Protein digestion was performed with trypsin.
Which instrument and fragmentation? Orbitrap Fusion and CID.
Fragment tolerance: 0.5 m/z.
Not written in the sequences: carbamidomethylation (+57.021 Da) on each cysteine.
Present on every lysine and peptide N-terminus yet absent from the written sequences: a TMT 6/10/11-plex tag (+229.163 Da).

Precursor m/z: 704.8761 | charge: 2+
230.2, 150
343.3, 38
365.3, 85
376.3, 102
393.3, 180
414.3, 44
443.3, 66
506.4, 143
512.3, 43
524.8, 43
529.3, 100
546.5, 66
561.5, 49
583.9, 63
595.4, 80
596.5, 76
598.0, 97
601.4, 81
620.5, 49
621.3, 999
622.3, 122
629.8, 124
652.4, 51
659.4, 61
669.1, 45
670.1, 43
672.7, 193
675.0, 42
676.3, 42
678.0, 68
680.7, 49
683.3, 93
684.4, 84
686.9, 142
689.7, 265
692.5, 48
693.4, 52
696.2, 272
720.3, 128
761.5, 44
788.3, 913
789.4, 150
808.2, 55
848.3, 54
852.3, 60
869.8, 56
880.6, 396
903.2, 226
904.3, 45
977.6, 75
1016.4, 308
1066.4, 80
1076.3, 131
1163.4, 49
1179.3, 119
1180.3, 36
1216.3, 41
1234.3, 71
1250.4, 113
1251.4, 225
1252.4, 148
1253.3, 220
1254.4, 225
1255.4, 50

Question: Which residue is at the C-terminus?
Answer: R = arginine.

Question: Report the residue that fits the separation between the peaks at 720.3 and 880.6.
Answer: The gap comes to 160.3. The residue that fits is cysteine (C) with carbamidomethylation, residue mass 160.0.

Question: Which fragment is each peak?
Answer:
* 365.3 = a1
* 393.3 = b1
* 414.3 = y4-H2O
* 506.4 = b2
* 512.3 = y5-NH3
* 529.3 = y5
* 621.3 = b3
* 622.3 = b3 13C
* 692.5 = a4
* 720.3 = b4
* 788.3 = y7
* 789.4 = y7 13C
* 880.6 = b5
* 903.2 = y8
* 904.3 = y8 13C
* 977.6 = b6
* 1016.4 = y9
* 1076.3 = b7

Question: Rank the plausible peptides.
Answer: YLDVCPVSAR
Match probability: 0.99
Runners-up: none in contention

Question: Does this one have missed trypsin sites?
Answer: No, none.

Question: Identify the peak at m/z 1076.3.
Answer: m/z 1076.3 is assigned as b7, that is, the first 7 residues (YLDVCPV), charge 1+.